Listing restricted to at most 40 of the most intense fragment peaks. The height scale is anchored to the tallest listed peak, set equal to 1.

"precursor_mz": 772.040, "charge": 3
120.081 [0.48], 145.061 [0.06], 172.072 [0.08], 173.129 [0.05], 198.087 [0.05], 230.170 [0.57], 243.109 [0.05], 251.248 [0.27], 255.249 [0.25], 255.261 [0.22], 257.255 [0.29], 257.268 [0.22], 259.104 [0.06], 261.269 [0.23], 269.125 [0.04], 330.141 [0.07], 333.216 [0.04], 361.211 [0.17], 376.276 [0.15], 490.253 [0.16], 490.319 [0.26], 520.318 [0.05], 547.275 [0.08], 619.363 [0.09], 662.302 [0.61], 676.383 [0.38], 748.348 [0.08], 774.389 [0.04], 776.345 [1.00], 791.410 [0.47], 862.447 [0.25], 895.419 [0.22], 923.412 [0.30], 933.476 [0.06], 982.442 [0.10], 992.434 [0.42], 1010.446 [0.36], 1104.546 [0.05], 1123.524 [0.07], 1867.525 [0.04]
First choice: [TMT6plex]-MEGDNFSLSGNAAN[Deamidated]GENK[TMT6plex], secure
PTMs: a TMT 6/10/11-plex tag on the N-terminus, deamidation on N14 and a TMT 6/10/11-plex tag on K18
Molecular formula: C90[13C]8H154N24[15N]2O36S
Theoretical neutral mass: 2313.0949 Da
Explained intensity: 79%
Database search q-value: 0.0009
Source protein: VWFD domain-containing protein (MGAL_10B092382A, A0A8B6HNF8)
Protein's organism: Mytilus galloprovincialis
Observed mass: 2313.098 Da
Annotated peaks:
m/z 776.345: b5+
m/z 662.302: b4+
m/z 230.170: intact tag
m/z 120.081: F immonium
m/z 791.410: y5+
m/z 992.434: b7-H2O+
m/z 676.383: y4+
m/z 1010.446: b7+
m/z 923.412: b6+
m/z 490.319: y2+
m/z 862.447: y6+
m/z 895.419: a6+
m/z 361.211: b1+
m/z 490.253: b2+
m/z 376.276: y1+
m/z 619.363: y3+
m/z 547.275: b3+
m/z 172.072: internal-GN
m/z 748.348: a5+
m/z 1123.524: b8+
m/z 330.141: internal-SGNA
m/z 933.476: y7+
m/z 145.061: internal-SG
m/z 259.104: internal-SGN
m/z 243.109: internal-GNA
m/z 1104.546: y9+
m/z 774.389: y5-NH3+
m/z 333.216: a1+

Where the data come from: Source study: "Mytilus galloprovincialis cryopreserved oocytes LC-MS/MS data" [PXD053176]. The sample under study is from Mytilus galloprovincialis. Recorded for this sample: material: oocytes; multiplexed conditions: seawater control, DMSO 1.5 M, ethylene glycol 1.5 M, each cryoprotectant with flash freezing or monitored slow freezing; fraction: 2. Proteins were proteolysed with trypsin. Instrument = LTQ Orbitrap Elite.